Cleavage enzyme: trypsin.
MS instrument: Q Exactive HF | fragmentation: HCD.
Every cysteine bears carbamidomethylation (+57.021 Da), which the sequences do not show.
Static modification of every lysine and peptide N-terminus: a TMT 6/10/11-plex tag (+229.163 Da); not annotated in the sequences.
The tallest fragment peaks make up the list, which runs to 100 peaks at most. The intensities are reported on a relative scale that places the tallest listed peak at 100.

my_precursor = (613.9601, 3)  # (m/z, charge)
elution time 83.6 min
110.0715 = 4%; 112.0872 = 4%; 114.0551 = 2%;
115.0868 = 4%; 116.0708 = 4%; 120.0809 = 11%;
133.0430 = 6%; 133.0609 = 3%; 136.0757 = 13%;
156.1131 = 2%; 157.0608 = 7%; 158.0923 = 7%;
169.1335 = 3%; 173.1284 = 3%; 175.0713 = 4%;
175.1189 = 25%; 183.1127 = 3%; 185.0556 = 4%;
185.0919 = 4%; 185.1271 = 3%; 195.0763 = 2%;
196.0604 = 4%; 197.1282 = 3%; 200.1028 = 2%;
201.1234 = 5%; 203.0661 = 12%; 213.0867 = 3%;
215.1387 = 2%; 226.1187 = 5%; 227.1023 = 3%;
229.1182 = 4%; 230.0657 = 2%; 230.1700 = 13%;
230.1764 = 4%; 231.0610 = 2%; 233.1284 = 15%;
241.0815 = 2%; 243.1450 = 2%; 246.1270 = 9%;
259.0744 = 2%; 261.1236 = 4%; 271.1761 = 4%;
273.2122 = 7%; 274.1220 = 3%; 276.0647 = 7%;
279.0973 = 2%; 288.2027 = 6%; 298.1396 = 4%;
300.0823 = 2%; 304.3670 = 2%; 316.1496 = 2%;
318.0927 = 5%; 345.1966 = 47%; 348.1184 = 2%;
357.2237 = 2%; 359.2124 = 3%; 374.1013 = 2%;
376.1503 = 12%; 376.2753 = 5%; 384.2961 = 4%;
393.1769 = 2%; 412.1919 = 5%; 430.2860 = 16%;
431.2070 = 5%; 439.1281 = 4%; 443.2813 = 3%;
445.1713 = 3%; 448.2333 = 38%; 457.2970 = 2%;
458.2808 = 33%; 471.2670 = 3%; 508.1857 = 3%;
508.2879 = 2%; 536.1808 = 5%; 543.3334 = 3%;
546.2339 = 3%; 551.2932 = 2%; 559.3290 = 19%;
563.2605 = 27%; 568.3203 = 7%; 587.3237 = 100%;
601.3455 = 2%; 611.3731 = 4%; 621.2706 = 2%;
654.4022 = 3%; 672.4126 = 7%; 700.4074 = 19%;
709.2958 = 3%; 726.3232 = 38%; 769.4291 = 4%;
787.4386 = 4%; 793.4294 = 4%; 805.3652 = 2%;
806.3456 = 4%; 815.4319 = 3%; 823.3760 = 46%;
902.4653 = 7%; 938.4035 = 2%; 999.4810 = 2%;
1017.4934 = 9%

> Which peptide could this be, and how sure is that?
DIELSDDPYDCIR
Confidence in the match: near certain
Competing matches: -

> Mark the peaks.
b3 = 587.3237, b1 = 345.1966, y6 = 823.3760, y3 = 448.2333, y5 = 726.3232, b2 = 458.2808, y4 = 563.2605, y1 = 175.1189, a3 = 559.3290, b4 = 700.4074, a2 = 430.2860, internal PY-CO = 233.1284, whole tag = 230.1700, imm Y = 136.0757, internal SD = 203.0661, internal DPY = 376.1503, b7 = 1017.4934, internal CI-CO = 246.1270, internal DC = 276.0647, a4 = 672.4126, y1-NH3 = 158.0923, b6 = 902.4653, imm C(cam) = 133.0430, y2 = 288.2027, internal LS = 201.1234, y3-NH3 = 431.2070, internal SDD = 318.0927, internal PYDC = 536.1808, y6++ = 412.1919, internal LSD-H2O = 298.1396, b5 = 787.4386, imm R-NH3 = 112.0872, internal YDC = 439.1281, internal SD-H2O = 185.0556, b5-H2O = 769.4291, internal DP-CO = 185.0919, internal PY = 261.1236, y2-NH3 = 271.1761, internal SD-CO = 175.0713, y6-NH3 = 806.3456, internal DP = 213.0867, internal CI = 274.1220, y5-NH3 = 709.2958, internal LS-H2O = 183.1127, y4-NH3 = 546.2339, internal LS-CO = 173.1284, b7-H2O = 999.4810, y6-H2O = 805.3652, internal YD = 279.0973, internal SDD-H2O = 300.0823, y7 = 938.4035, internal DD = 231.0610, internal LSD = 316.1496

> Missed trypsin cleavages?
No.

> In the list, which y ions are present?
y1, y2, y3, y4, y5, y6 and y7.